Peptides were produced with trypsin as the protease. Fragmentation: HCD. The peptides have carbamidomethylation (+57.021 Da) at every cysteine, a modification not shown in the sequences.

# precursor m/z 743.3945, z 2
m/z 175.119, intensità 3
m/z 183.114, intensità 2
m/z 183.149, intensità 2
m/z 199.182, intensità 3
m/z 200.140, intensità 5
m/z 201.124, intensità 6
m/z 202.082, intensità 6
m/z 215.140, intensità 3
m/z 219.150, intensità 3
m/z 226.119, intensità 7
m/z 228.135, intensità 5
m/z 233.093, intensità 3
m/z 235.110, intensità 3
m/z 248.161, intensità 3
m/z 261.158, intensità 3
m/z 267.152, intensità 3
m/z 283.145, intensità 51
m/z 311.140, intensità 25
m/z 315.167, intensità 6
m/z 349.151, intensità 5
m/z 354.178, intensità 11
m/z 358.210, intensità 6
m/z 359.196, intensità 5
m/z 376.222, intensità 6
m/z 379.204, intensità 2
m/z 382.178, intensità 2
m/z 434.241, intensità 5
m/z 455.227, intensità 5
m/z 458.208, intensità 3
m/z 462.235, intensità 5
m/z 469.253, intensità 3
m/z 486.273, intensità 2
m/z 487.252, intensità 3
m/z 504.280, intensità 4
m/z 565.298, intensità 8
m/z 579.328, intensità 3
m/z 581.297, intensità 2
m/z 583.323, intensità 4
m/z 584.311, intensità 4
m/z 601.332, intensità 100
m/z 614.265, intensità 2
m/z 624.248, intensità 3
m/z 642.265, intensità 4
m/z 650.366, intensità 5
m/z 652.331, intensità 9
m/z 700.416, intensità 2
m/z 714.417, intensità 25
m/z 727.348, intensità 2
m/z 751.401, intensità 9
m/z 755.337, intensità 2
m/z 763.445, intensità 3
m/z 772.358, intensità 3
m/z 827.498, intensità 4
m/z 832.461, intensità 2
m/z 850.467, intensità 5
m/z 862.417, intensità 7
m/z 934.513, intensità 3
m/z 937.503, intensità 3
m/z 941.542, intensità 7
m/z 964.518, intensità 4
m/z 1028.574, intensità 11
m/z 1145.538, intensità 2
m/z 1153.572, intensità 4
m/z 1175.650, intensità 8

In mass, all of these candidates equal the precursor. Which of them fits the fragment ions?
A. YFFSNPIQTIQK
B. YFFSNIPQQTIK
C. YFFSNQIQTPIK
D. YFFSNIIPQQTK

YFFSNIIPQQTK, choice D. b and y ion matches: 6 for A, 8 for B, 6 for C and 11 for D.

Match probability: 99%
Annotation: {"int NI-CO": 200.140, "int SN": 202.082, "int PQ": 226.119, "int NI": 228.135, "int FS": 235.110, "y2": 248.161, "a2": 283.145, "b2": 311.140, "int SNI": 315.167, "int FSN": 349.151, "int PQQ": 354.178, "y3-H2O": 358.210, "y3-NH3": 359.196, "y3": 376.222, "int FFS": 382.178, "int PQQT": 455.227, "b3": 458.208, "int FSNI": 462.235, "y4-H2O": 486.273, "y4-NH3": 487.252, "y4": 504.280, "y5-H2O": 583.323, "y5-NH3": 584.311, "y5": 601.332, "b5-NH3": 642.265, "y6": 714.417, "b6-NH3": 755.337, "y7": 827.498, "y8": 941.542, "y9": 1028.574, "y10": 1175.650}
Another precursor seems to contribute: ISHAGLALSNLDTSVVSPFSSK (3+), giving b2 201.124, y5 565.298, b6 579.328, b7 650.366, y6 652.331, y7 751.401, b8 763.445, y8 850.467, y9 937.503, b10 964.518, y11 1153.572